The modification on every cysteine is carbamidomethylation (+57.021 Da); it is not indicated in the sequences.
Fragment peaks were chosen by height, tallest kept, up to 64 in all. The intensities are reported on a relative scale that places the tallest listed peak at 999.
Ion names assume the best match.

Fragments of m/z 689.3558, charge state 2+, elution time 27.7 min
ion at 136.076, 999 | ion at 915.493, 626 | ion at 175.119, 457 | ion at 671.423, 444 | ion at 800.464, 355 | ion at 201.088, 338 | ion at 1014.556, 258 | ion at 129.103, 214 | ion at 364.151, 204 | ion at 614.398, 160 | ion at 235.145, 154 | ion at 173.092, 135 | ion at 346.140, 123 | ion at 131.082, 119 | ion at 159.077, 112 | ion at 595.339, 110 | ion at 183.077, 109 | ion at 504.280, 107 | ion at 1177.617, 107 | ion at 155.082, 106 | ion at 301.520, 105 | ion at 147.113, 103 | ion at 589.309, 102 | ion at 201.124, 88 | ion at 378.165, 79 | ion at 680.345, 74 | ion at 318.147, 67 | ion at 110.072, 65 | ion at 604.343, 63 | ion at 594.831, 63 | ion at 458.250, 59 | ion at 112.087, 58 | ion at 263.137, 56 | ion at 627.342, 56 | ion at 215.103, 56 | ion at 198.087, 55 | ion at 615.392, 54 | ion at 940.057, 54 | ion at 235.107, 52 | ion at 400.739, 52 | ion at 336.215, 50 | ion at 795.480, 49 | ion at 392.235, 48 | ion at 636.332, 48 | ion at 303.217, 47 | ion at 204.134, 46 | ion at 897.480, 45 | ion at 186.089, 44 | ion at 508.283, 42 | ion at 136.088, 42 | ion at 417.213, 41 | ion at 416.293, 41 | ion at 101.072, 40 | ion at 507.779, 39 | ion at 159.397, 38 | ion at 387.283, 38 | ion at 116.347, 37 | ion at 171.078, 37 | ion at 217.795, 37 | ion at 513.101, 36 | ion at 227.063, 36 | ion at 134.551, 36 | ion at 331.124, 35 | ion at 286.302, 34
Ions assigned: 112.087 imm R-NH3, 136.076 imm Y, 155.082 int. GP, 173.092 a2, 175.119 y1, 183.077 b2-H2O, 201.088 b2, 215.103 int. VD, 235.107 int. AY, 303.217 y2, 336.215 y6²⁺, 346.140 b3-H2O, 364.151 b3, 378.165 int. YVD, 400.739 y7²⁺, 416.293 y3, 458.250 y8²⁺, 507.779 y9²⁺, 508.283 y9²⁺+i, 589.309 y10²⁺, 614.398 y5, 671.423 y6, 680.345 p-H2O²⁺, 800.464 y7, 897.480 y8-H2O, 915.493 y8, 1014.556 y9, 1177.617 y10
Candidates:
  EAYVDEGPTLKR (very high)
Mods: none | Calculated mass: 1376.6936 Da | Bonds covered: 9 of 11 | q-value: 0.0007 | From protein: Large ribosomal subunit protein uL22 (rplV, A0ABY6IHZ5) | Species: Streptomyces peucetius | Residues whose order the peaks leave open: E1-A2, P8-T9

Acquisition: Material from Streptomyces peucetius subsp. caesius was analysed. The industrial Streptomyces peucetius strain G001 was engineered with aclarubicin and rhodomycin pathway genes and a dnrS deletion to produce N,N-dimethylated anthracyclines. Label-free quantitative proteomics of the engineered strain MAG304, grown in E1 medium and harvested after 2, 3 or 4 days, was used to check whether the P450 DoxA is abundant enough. The protease used was trypsin. Spectra were acquired by HCD fragmentation; the instrument was Q Exactive HF.